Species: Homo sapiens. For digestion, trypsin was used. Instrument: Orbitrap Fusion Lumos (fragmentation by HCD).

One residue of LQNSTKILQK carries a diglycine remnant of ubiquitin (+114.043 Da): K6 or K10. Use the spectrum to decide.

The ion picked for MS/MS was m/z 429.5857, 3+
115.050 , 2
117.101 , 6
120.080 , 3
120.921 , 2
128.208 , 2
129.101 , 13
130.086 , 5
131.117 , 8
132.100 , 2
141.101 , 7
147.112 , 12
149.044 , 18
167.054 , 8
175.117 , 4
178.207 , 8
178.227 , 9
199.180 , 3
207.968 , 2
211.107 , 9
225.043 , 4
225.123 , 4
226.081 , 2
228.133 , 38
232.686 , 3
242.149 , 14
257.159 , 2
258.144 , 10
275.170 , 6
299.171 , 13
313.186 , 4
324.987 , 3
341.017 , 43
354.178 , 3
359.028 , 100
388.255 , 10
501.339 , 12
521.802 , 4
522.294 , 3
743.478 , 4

The modification lies on K6, hence LQNSTK[GG]ILQK. A modification at K6 accounts for y1 at 147.112, y3 at 388.255 and y4 at 501.339, whereas one at K10 does not.

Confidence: 99%
Ions assigned:
y1-H2O: 129.101
y1-NH3: 130.086
y1: 147.112
b2-NH3: 225.123
b2: 242.149
y2-H2O: 257.159
y2-NH3: 258.144
y2: 275.170
y3: 388.255
y4: 501.339
y5: 743.478